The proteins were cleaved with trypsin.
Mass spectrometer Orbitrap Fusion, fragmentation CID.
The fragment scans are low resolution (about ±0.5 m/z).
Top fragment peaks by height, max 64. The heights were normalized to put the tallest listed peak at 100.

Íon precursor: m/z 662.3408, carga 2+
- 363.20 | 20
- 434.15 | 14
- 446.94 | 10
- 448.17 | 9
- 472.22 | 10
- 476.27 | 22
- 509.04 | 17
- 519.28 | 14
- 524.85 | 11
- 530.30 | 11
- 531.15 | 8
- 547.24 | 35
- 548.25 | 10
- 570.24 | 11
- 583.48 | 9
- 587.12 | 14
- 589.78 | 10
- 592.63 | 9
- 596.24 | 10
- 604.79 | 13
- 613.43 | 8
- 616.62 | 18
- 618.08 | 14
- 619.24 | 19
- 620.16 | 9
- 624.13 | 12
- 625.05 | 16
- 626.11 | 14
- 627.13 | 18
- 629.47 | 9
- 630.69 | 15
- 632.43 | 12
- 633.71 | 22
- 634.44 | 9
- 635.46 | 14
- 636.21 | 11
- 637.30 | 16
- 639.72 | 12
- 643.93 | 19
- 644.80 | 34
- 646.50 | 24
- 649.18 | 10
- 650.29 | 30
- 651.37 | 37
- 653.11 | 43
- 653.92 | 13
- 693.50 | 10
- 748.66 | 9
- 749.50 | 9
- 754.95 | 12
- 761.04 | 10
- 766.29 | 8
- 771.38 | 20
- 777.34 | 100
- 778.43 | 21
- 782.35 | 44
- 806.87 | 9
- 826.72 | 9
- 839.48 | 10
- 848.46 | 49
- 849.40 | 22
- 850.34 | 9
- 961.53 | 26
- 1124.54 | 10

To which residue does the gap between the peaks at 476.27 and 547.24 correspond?
A residue mass of 71.04, that of alanine (A), matches the observed gap of 70.97.

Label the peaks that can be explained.
y3 434.15, y6 777.34, y7 848.46, y8 961.53, y9 1124.54, b3 363.20, b4 476.27, b5 547.24, b5-NH3 530.30, precursor-H2O^2+ 653.11, b5 isotope 548.25, y6 isotope 778.43, y7 isotope 849.40

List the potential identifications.
AQYIAPM(ox)VQMR [probable, 90%] / AQYIAPMVQM(ox)R [unlikely, 10%]
The doubt is over which residue is modified.

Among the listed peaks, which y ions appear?
y3, y6, y7, y8 and y9.

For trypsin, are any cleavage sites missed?
None.

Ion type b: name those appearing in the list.
b3, b4 and b5.

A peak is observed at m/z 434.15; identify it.
Ion y3 is the peak at m/z 434.15: the last 3 residues (QMR), charge 1+.